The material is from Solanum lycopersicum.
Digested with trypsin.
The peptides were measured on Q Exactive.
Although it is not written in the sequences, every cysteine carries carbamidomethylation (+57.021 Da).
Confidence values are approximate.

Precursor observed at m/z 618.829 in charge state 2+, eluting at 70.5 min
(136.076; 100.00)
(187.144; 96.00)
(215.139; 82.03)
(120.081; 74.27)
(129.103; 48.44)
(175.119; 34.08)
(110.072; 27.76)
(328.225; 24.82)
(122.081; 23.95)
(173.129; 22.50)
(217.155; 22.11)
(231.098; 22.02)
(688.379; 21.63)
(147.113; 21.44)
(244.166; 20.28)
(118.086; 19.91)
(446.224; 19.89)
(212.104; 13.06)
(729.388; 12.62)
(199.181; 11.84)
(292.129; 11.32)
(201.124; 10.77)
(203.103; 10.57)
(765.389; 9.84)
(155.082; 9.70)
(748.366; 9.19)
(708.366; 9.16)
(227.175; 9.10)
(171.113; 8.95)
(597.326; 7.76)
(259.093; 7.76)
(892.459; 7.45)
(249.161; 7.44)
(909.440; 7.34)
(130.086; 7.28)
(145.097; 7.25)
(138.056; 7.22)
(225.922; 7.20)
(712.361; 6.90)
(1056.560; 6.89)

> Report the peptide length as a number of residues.
Residue count: 11.

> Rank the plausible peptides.
TLLASENYQVV (prob. 0.99)

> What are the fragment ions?
136.076 (imm Y); 187.144 (a_2); 215.139 (b_2); 328.225 (b_3); 217.155 (y_2); 118.086 (y_1); 729.388 (b_7); 199.181 (LL-28 internal); 292.129 (YQ internal); 227.175 (LL internal); 597.326 (b_6-18); 892.459 (b_8); 909.440 (y_8); 712.361 (b_7-17)